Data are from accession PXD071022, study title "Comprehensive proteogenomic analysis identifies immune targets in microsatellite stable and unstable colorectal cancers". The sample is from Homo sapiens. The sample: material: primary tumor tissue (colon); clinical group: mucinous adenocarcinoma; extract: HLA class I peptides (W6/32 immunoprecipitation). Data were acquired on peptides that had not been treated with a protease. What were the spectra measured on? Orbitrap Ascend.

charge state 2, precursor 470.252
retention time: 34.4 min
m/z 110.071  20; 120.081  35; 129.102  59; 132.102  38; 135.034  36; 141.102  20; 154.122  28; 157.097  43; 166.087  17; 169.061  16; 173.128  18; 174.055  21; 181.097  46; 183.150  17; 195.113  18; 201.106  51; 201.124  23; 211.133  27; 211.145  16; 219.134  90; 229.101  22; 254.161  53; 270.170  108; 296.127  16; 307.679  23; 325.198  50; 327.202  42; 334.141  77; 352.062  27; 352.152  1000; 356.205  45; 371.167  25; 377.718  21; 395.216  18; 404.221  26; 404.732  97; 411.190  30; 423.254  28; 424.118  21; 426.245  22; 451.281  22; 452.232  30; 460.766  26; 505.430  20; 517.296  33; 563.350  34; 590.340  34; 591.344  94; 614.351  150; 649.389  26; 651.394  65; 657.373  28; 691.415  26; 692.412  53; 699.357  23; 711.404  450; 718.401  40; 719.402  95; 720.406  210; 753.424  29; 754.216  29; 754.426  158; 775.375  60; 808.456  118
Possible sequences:
1. MPPLPQGSL 98%
Mods: none
Chemical formula: C42H70N10O12S
Calculated mass: 938.4895 Da
Matched intensity: 22%
Protein's organism: Homo sapiens
Precursor neutral mass: 938.489 Da
Residues whose order the peaks leave open: L4-G7
Explained peaks:
132.102,y1
201.106,a2
201.124,y2-H2O
219.134,y2
229.101,b2
614.351,y6
711.404,y7
808.456,y8